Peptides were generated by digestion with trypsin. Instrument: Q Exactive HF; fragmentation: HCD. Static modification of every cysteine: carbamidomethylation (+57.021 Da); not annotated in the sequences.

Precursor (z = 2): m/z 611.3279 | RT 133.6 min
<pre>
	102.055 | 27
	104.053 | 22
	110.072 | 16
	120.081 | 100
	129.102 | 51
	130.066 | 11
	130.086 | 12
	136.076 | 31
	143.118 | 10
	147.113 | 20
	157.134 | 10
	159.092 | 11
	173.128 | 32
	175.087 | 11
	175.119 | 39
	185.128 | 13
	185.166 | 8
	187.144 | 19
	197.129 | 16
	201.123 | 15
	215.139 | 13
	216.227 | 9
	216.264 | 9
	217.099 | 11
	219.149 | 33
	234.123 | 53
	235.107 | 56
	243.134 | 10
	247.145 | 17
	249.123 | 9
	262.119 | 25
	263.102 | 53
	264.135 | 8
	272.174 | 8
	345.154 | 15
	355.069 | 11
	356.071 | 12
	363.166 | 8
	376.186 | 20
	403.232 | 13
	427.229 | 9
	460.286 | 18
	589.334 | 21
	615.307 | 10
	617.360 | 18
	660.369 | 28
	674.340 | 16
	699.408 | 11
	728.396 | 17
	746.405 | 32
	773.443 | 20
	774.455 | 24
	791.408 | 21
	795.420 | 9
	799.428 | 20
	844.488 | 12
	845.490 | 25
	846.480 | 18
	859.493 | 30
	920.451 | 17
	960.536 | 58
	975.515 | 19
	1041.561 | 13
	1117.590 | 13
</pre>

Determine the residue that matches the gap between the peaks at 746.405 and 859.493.
Observed 113.088, residue mass 113.084, matched to leucine or isoleucine (L/I).

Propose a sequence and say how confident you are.
  NFTLETIVER, probability 99%

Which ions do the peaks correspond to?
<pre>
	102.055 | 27 immonium E
	104.053 | 22 ?
	110.072 | 16 ?
	120.081 | 100 immonium F
	129.102 | 51 ?
	130.066 | 11 ?
	130.086 | 12 ?
	136.076 | 31 ?
	143.118 | 10 ?
	147.113 | 20 ?
	157.134 | 10 ?
	159.092 | 11 ?
	173.128 | 32 ?
	175.087 | 11 ?
	175.119 | 39 y(1)
	185.128 | 13 ?
	185.166 | 8 ?
	187.144 | 19 ?
	197.129 | 16 ?
	201.123 | 15 ?
	215.139 | 13 ?
	216.227 | 9 ?
	216.264 | 9 ?
	217.099 | 11 ?
	219.149 | 33 ?
	234.123 | 53 a(2)
	235.107 | 56 ?
	243.134 | 10 ?
	247.145 | 17 ?
	249.123 | 9 ?
	262.119 | 25 b(2)
	263.102 | 53 ?
	264.135 | 8 ?
	272.174 | 8 ?
	345.154 | 15 b(3)-H2O
	355.069 | 11 ?
	356.071 | 12 ?
	363.166 | 8 b(3)
	376.186 | 20 ?
	403.232 | 13 y(3)
	427.229 | 9 ?
	460.286 | 18 ?
	589.334 | 21 ?
	615.307 | 10 ?
	617.360 | 18 y(5)
	660.369 | 28 ?
	674.340 | 16 ?
	699.408 | 11 ?
	728.396 | 17 y(6)-H2O
	746.405 | 32 y(6)
	773.443 | 20 ?
	774.455 | 24 ?
	791.408 | 21 ?
	795.420 | 9 ?
	799.428 | 20 ?
	844.488 | 12 ?
	845.490 | 25 ?
	846.480 | 18 ?
	859.493 | 30 y(7)
	920.451 | 17 ?
	960.536 | 58 y(8)
	975.515 | 19 ?
	1041.561 | 13 ?
	1117.590 | 13 ?
</pre>

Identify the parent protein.
E3 ubiquitin-protein ligase TRIM36 (TRIM36, Q9NQ86), residues 135 to 144.

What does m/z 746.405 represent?
m/z 746.405: y(6), the last 6 residues (ETIVER), charge 1+.